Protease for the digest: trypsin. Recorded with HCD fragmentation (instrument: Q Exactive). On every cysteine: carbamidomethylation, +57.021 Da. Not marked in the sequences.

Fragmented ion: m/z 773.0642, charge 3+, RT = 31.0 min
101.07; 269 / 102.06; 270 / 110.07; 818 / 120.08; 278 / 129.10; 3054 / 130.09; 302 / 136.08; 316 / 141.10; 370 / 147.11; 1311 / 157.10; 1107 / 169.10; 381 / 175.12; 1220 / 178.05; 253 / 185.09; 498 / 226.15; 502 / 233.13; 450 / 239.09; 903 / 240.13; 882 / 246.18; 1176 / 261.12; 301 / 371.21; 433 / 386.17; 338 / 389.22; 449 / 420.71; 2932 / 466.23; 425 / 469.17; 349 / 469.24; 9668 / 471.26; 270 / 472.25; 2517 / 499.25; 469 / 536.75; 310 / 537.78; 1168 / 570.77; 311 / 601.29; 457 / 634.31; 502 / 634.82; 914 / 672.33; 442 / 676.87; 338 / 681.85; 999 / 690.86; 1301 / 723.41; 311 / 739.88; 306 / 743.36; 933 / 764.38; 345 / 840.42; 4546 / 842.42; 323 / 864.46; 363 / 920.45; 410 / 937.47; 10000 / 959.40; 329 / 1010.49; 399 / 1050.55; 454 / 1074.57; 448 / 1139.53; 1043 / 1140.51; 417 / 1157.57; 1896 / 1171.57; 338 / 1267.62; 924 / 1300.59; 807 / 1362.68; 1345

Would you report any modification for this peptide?
No, nothing to report.

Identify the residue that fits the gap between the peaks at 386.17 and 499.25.
The residue mass of leucine or isoleucine (L/I) is 113.08, which matches the gap of 113.08.

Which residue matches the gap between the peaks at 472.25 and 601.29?
The distance between the peaks is 129.04, which fits the residue mass of glutamate (E), 129.04.

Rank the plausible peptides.
PSSNLSSHSLEKLPPAAEPAER 99%

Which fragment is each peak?
175.12 -> y1 | 472.25 -> y4 | 601.29 -> y5 | 672.33 -> y6 | 743.36 -> y7 | 840.42 -> y8 | 420.71 -> y8 2+ | 937.47 -> y9 | 469.24 -> y9 2+ | 1050.55 -> y10 | 185.09 -> b2 | 386.17 -> b4 | 499.25 -> b5 | 1010.49 -> b10 | 1139.53 -> b11 | 1267.62 -> b12 | 634.31 -> b12 2+ | 690.86 -> b13 2+ | 920.45 -> y9-NH3 | 1362.68 -> b13-H2O | 681.85 -> b13-H2O 2+ | 157.10 -> a2 | 141.10 -> int(PA-CO) | 169.10 -> int(PA) | 240.13 -> int(PAA) | 466.23 -> int(PPAAE) | 102.06 -> immonium E | 110.07 -> immonium H

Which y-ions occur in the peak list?
y1, y4, y5, y6, y7, y8, y9 and y10.

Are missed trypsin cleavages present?
1 left uncut: after K12.

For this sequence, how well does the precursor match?
The mass error is -0.1 ppm, as the calculated m/z is 773.0643.